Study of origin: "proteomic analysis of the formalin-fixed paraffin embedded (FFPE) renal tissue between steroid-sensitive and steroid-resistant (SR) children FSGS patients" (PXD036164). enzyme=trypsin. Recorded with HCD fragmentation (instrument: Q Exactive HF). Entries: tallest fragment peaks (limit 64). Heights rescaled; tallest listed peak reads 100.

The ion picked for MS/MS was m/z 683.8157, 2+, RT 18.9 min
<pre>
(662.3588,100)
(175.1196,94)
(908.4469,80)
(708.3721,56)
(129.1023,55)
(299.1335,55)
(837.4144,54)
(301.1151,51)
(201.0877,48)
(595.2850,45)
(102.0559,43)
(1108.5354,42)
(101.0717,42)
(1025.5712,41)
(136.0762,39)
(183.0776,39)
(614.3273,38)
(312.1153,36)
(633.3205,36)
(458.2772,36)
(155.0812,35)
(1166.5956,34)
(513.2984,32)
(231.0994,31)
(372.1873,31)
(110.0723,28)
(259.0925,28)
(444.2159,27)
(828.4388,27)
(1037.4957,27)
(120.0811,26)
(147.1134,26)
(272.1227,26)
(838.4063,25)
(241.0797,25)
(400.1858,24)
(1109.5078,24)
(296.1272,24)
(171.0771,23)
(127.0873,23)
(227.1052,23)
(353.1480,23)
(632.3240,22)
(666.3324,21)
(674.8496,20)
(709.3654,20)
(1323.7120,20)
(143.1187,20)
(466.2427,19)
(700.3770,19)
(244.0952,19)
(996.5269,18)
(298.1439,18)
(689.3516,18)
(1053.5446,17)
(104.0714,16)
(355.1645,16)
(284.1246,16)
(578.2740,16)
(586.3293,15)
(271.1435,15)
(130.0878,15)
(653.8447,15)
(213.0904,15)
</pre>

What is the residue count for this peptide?
11 amino acid residues.

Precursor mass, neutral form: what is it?
1365.617 Da, found by subtracting 1.00728 from the m/z and multiplying the difference by 2.

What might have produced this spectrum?
EEAQ(+0.98)AEIEQYR
Reliability: very high

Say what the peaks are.
| m/z | ion |
|---|---|
| 101.07 | Imm-Q |
| 102.06 | a1 |
| 136.08 | Imm-Y |
| 175.12 | y1 |
| 231.10 | a2 |
| 241.08 | b2-H2O |
| 259.09 | b2 |
| 272.12 | internal AQ(+0.98)A |
| 466.24 | y3 |
| 595.29 | y4 |
| 708.37 | y5 |
| 837.41 | y6 |
| 908.45 | y7 |
| 1037.50 | y8 |
| 1108.54 | y9 |

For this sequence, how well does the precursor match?
The error is +8.8 ppm relative to the theoretical m/z of 683.8097.

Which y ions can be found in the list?
y1, y3, y4, y5, y6, y7, y8 and y9.

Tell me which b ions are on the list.
b2.

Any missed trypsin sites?
It has none.